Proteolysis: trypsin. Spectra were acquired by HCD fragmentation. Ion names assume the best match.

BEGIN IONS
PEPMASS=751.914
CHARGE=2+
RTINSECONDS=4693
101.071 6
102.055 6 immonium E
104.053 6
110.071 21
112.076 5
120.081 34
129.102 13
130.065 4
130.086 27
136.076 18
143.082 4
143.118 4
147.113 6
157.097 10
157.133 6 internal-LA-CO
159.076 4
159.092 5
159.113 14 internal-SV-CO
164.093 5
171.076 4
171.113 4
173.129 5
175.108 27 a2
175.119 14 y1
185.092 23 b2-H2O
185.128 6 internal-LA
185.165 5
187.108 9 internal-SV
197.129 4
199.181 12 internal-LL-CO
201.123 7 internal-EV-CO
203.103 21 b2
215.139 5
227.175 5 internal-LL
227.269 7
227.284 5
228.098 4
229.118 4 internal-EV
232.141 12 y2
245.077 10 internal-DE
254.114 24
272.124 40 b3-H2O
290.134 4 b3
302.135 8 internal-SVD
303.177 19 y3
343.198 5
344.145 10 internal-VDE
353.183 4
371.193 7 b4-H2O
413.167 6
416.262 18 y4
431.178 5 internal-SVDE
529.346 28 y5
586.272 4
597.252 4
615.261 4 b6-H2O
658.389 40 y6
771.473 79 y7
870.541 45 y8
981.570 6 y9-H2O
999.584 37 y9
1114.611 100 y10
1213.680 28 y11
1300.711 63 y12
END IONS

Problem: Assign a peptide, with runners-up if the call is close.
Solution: TTSVDEVLELLAGR
Estimated confidence: fairly confident
Competing matches: none

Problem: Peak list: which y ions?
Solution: y1, y2, y3, y4, y5, y6, y7, y8, y9, y10, y11 and y12.